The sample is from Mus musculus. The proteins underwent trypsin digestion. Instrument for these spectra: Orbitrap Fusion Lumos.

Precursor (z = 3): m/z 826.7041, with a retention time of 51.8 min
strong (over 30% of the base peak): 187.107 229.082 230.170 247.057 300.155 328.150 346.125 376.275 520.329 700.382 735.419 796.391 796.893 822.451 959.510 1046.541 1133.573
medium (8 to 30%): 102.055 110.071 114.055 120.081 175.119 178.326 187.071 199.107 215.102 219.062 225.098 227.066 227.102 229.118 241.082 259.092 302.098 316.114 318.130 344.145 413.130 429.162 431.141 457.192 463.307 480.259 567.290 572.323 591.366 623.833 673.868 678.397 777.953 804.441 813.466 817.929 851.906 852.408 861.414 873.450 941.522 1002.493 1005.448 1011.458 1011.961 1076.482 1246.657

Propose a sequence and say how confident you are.
  (ac)-ADVEDGEEPC(mmts)VLSSHSGSAGSK(tmt) [confident]

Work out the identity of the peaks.
102.055 [imm. E]; 110.071 [imm. H]; 114.055 [b1]; 187.071 [internal GE]; 187.107 [internal DV-CO]; 199.107 [internal EP-CO]; 215.102 [internal DV]; 219.062 [internal PC(mmts)-CO]; 225.098 [internal SH]; 227.102 [internal EP]; 229.082 [b2]; 229.118 [internal VE]; 230.170 [tag ion]; 241.082 [internal EE-H2O]; 247.057 [internal PC(mmts)]; 259.092 [internal EE]; 300.155 [a3]; 302.098 [internal EDG]; 316.114 [internal GEE]; 328.150 [b3]; 344.145 [internal DVE]; 346.125 [internal PC(mmts)V]; 376.275 [y1]; 431.141 [internal EDGE]; 457.192 [b4]; 463.307 [y2]; 480.259 [y8++]; 520.329 [y3]; 567.290 [y10++]; 591.366 [y4]; 623.833 [y11++]; 678.397 [y5]; 735.419 [y6]; 796.391 [y14++]; 796.893 [y14++ isotope]; 804.441 [y7-H2O]; 822.451 [y7]; 851.906 [y15-H2O++]; 852.408 [y15-H2O++ isotope]; 959.510 [y8]; 1011.458 [y18++]; 1011.961 [y18++ isotope]; 1046.541 [y9]; 1133.573 [y10]; 1246.657 [y11]

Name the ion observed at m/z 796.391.
m/z 796.391 is y14++: the last 14 residues (PCVLSSHSGSAGSK), charge 2+.